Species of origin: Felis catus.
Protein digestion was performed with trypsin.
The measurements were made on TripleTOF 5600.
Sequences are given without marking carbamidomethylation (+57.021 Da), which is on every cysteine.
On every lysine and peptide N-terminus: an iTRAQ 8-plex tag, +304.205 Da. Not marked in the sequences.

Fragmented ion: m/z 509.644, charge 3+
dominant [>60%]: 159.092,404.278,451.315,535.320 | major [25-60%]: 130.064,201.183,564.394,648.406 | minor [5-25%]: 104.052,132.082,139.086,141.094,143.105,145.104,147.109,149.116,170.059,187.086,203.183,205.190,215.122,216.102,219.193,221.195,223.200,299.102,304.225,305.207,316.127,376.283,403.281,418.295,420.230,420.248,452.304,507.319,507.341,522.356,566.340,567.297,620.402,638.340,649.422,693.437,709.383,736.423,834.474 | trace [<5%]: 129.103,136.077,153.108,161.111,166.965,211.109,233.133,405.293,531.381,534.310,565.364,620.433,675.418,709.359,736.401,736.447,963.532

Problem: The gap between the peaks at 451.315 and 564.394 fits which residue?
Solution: They sit 113.079 apart, and that matches leucine or isoleucine (L/I) (residue mass 113.084).

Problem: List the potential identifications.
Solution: VMIWELK
Estimated confidence: 0.99

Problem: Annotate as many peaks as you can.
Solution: 104.052 (immonium M) | 159.092 (immonium W) | 316.127 (int(WE)) | 376.283 (a1) | 404.278 (b1) | 451.315 (y1) | 507.319 (a2) | 535.320 (b2) | 564.394 (y2) | 620.402 (a3) | 648.406 (b3) | 675.418 (y3-H2O) | 693.437 (y3) | 834.474 (b4) | 963.532 (b5)

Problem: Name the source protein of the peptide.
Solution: WD repeat domain 11 (WDR11, A0ABI7WS85), residues 454 to 460.

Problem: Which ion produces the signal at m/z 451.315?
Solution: mz=451.315; ion=y1; description=the last residue (K), charge 1+

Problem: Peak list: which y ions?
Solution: y1, y2 and y3.